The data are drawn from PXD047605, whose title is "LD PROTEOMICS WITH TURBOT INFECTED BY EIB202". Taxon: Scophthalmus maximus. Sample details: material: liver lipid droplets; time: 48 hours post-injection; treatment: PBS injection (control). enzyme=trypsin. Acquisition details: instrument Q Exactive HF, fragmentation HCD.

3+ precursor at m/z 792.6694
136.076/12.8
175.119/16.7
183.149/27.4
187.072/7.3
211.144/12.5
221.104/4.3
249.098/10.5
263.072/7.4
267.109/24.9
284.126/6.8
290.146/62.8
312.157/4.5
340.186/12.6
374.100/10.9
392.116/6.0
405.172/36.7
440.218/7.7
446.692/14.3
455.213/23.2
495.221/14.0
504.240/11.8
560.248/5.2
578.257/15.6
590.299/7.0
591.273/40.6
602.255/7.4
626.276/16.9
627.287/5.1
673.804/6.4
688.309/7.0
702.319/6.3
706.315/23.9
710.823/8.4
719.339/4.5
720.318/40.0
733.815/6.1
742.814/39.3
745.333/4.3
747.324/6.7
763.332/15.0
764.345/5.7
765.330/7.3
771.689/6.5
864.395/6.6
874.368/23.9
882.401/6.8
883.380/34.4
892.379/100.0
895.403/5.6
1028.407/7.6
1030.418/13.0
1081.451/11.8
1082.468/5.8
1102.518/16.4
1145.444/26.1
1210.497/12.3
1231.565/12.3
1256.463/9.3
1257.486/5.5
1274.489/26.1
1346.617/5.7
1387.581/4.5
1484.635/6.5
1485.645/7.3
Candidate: EHPDVQGEPIEDM(ox)YESVN(deam)DR (confidence 99%)
Modified residues: oxidation on M13 and deamidation on N18
Molecular formula: C98H146N26O41S
Calculated mass: 2374.9860 Da
Matched intensity: 88%
Bond coverage: 16 of 19
Peak assignments: Imm-Y = 136.076, y1 = 175.119, internal PI-CO = 183.149, internal GE = 187.072, internal PI = 211.144, b2-H2O = 249.098, internal DM(ox) = 263.072, b2 = 267.109, internal GEP = 284.126, y2 = 290.146, internal PDV = 312.157, internal EPI = 340.186, internal EDM(ox)-H2O = 374.100, internal EDM(ox) = 392.116, y3 = 405.172, internal PDVQ = 440.218, b8^2 = 446.692, internal PIED = 455.213, b9^2 = 495.221, y4 = 504.240, b5-H2O = 560.248, b5 = 578.257, y5 = 591.273, internal PDVQGE = 626.276, b12^2 = 673.804, b6-H2O = 688.309, b6 = 706.315, y6 = 720.318, y12-H2O^2 = 733.815, y12^2 = 742.814, b7-H2O = 745.333, b13^2 = 747.324, b7 = 763.332, b8-H2O = 874.368, y7 = 883.380, b8 = 892.379, y8 = 1030.418, y9-CH4SO = 1081.451, b10 = 1102.518, y9 = 1145.444, b11 = 1231.565, y10-H2O = 1256.463, y10 = 1274.489, y11 = 1387.581, y12 = 1484.635, y12 isotope = 1485.645